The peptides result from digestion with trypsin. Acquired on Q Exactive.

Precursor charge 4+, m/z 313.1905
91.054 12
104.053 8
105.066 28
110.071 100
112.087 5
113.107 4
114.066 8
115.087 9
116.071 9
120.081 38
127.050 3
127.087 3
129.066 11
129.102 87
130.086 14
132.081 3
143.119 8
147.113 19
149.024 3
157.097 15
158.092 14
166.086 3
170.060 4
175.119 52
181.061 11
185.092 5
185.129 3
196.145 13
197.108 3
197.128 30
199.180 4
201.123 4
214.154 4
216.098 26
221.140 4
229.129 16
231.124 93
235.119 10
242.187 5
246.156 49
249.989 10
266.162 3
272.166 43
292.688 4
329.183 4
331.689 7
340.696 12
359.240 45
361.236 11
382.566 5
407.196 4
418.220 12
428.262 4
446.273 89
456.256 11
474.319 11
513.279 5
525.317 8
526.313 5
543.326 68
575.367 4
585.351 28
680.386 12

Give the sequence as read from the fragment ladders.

Precursor m/z 313.1905 at 4+ works out to 1248.733 Da neutral mass.

Reading from the C-terminal end, the y series starts at water plus a proton (19.018):
y1 175.119: +156.101 = R
y2 246.156: +71.037 = A
y3 359.240: +113.084 = L/I
y4 446.273: +87.033 = S
y5 543.326: +97.053 = P
y6 680.386: +137.060 = H
Between the last y ion and the whole peptide (MH+): 569.35 = residues not identified by this step

Stepping through the b ions from the N-terminus, beginning from a proton (1.007):
b2 216.098: +215.091 = a gap that could be N + T, or Q + S
b3 329.183: +113.085 = L/I

b 329.183 plus y 680.386 differs from the neutral mass plus two protons by 241.18 = a gap that could be K + L/I

Partial sequence: {215.091}L{241.18}HPSLAR. Read L as L or I.

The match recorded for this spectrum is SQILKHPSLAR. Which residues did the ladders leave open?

SQ weighs 215.091, for the gap of 215.091.
LK weighs 241.179, for the gap of 241.18.
The peptide's calculated mass is 1248.730 Da.

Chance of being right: 99%
Fragment matches: 175.119 -> y1; 246.156 -> y2; 359.240 -> y3; 446.273 -> y4; 543.326 -> y5; 272.166 -> y5^2; 680.386 -> y6; 340.696 -> y6^2; 216.098 -> b2; 329.183 -> b3; 158.092 -> y1-NH3; 229.129 -> y2-NH3; 428.262 -> y4-H2O; 525.317 -> y5-H2O; 331.689 -> y6-H2O^2; 157.097 -> int PS-CO; 185.092 -> int PS; 185.129 -> int LA; 201.123 -> int SL; 235.119 -> int HP; 242.187 -> int LK; 266.162 -> int KH; 110.071 -> H immonium; 112.087 -> R-NH3 immonium